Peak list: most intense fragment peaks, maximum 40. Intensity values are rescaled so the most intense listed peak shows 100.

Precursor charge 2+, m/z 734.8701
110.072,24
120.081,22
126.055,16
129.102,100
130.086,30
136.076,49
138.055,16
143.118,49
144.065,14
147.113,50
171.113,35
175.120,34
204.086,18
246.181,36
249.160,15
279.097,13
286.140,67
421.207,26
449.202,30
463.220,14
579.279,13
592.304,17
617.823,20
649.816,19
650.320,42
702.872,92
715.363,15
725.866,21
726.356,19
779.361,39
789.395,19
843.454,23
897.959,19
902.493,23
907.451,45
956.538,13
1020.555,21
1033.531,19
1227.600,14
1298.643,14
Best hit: AE(me)AYLKEAGM(ox)EVK [85%]
Formula: C64H105N15O22S; Mass error: -1.6 ppm; Bonds covered: 8 of 12; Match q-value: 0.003
Annotated peaks:
  147.113 y1
  246.181 y2
  579.279 y5
  650.320 y6
  779.361 y7
  907.451 y8
  592.304 y10 2+
  286.140 b3
  449.202 b4
  129.102 y1-H2O
  130.086 y1-NH3
  715.363 y7-CH4SO
  843.454 y8-CH4SO
  956.538 y9-CH4SO
  421.207 a4
  702.872 p-CH4SO 2+
  725.866 p-H2O 2+
  726.356 p-NH3 2+
  136.076 imm. Y

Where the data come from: The peptides result from digestion with trypsin.